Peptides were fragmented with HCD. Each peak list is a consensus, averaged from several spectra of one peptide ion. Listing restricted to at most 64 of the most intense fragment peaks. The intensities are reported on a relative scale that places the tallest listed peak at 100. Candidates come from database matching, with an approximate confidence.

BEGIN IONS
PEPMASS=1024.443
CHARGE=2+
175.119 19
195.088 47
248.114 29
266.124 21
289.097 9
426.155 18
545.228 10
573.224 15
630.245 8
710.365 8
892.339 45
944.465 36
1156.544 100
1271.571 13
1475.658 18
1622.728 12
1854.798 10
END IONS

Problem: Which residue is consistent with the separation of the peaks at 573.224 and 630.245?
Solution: It works out to 57.021, which fits glycine (G) (residue mass 57.021).

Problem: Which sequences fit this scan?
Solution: HGAC[+57.0215]FGFDPDAYFGTMVR
Confidence in the match: very strong

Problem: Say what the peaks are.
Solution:
y1 175.12
y6 710.37
y8 944.47
y10 1156.54
y11 1271.57
y13 1475.66
y14 1622.73
b2 195.09
b3 266.12
b4 426.16
b5 573.22
b6 630.25
b8 892.34
b3-H2O 248.11
a5 545.23
int GAC[+57.0215] 289.10